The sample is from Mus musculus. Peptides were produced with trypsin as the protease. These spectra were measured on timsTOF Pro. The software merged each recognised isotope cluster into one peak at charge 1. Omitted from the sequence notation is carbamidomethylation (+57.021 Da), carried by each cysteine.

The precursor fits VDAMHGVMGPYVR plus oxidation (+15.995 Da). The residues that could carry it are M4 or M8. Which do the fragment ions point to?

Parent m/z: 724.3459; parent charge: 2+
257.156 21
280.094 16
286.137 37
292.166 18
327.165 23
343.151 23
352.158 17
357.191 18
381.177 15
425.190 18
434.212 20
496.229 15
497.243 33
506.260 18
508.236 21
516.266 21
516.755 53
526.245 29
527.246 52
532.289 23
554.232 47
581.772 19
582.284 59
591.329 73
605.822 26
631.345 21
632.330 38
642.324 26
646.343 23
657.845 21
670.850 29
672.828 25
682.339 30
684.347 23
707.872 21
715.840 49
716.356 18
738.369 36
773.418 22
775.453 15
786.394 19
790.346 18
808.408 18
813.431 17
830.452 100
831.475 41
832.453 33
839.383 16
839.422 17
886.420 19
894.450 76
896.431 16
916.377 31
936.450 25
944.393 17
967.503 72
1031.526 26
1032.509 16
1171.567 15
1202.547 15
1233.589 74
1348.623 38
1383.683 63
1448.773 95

With the modification on M8 there is a fit to b5+ at 554.232, y6+ at 738.369 and y8+ at 894.450; with it on M4 there is not. M8 is the modified position, so the peptide reads VDAMHGVM[Oxidation]GPYVR.

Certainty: high
Fragment matches: 286.137 -> b3+ | 516.266 -> y9++ | 526.245 -> a5+ | 554.232 -> b5+ | 581.772 -> y10++ | 591.329 -> y5+ | 715.840 -> precursor-NH3++ | 738.369 -> y6+ | 830.452 -> y8-CH4SO+ | 894.450 -> y8+ | 1031.526 -> y9+ | 1233.589 -> y11+ | 1348.623 -> y12+